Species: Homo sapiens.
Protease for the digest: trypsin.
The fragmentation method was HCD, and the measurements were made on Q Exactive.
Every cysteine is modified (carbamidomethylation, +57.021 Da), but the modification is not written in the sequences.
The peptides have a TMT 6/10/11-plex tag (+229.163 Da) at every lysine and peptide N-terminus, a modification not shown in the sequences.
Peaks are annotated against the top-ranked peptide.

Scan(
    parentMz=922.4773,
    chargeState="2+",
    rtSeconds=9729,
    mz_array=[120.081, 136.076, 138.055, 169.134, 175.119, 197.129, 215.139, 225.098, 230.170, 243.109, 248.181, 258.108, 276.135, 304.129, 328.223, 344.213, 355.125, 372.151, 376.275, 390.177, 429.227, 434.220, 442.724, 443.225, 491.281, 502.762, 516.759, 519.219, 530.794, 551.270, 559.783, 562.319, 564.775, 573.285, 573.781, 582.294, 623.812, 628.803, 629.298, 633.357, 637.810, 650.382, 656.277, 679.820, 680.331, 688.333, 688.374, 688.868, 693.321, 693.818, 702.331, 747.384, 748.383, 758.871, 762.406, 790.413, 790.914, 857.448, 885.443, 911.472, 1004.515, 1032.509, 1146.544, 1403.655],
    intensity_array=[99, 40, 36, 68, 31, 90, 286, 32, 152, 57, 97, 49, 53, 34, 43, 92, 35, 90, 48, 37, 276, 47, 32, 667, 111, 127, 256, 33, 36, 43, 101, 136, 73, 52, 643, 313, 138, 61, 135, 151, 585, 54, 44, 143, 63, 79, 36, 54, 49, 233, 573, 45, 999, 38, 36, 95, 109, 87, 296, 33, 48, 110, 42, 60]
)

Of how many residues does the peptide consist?
The peptide has 14 residues.

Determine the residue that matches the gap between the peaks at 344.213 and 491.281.
The difference is 147.068, which corresponds to phenylalanine (F), residue mass 147.068.

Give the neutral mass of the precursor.
Result 1842.940 Da; calc: (m/z − 1.00728) × 2.

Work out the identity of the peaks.
120.081 → F immonium
197.129 → y2-H2O
215.139 → y2
230.170 → tag ion
243.109 → NQ internal
258.108 → QE internal
328.223 → y3
344.213 → b1
372.151 → NQE internal
390.177 → FNQ internal
491.281 → b2
516.759 → b7(2+)
519.219 → FNQE internal
562.319 → b3
564.775 → b8-H2O(2+)
573.781 → b8(2+)
628.803 → b9-H2O(2+)
629.298 → b9-NH3(2+)
633.357 → b4
637.810 → b9(2+)
693.321 → b10-H2O(2+)
693.818 → b10-NH3(2+)
702.331 → b10(2+)
748.383 → b5
758.871 → b11(2+)
857.448 → a6
885.443 → b6
1004.515 → a7
1032.509 → b7
1146.544 → b8
1403.655 → b10

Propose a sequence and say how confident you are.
{"NFAADHFNQEILPV": 0.99}

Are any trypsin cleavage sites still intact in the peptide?
Count: 0.

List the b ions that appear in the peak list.
b1, b2, b3, b4, b5, b6, b7, b8, b9, b10 and b11.

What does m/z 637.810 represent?
Ion: b9(2+). m/z: 637.810. Corresponds to the first 9 residues (NFAADHFNQ), charge 2+.